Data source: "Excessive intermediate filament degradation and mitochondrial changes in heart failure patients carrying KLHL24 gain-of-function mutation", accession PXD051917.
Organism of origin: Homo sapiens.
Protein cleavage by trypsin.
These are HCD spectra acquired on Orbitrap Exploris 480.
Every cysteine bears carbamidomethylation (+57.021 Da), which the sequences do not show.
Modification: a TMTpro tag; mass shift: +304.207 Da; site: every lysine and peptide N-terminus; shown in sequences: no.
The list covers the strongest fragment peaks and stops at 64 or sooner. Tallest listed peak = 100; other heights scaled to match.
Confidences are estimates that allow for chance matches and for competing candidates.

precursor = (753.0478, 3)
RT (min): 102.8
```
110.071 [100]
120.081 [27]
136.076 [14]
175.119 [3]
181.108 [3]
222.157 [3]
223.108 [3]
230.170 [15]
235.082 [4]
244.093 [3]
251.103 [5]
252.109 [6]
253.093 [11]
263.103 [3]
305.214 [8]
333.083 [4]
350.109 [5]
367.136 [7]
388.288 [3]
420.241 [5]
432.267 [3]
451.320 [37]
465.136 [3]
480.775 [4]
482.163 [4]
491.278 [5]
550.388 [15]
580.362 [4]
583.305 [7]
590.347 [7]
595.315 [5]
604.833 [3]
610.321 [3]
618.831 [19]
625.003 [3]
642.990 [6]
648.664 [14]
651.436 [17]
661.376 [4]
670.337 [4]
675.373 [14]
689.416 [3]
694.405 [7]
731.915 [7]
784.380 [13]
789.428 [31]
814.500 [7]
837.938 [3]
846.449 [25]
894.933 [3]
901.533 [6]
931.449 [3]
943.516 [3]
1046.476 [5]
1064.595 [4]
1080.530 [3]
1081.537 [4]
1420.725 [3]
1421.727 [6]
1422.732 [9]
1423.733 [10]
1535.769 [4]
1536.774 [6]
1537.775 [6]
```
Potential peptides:
1. DYSNFDQEFLNEK, firm, 99%
Elemental formula: C89[13C]14H151N19[15N]4O33
Calculated monoisotopic mass: 2256.1196 Da
Precursor error: +0.9 ppm
Protein: Protein kinase C delta type (PRKCD, Q05655)
Position in protein: 629-641
Observed mass: 2256.122 Da
Residues the ladder does not order: Q7-L10
Assigned peaks: {"451.320": "y(1)", "580.362": "y(2)", "694.405": "y(3)", "420.241": "b(1)", "583.305": "b(2)", "670.337": "b(3)", "784.380": "b(4)", "931.449": "b(5)", "1046.476": "b(6)", "120.081": "imm. F", "136.076": "imm. Y", "305.214": "whole tag"}
Likely interfering peptide: GEVVRDFEIIDNHDYSYTVK [z=4] - b(2) 491.278, y(2) 550.388, b(3) 590.347, y(3) 651.436, b(4) 689.416, y(4) 814.500, y(5) 901.533, y(6) 1064.595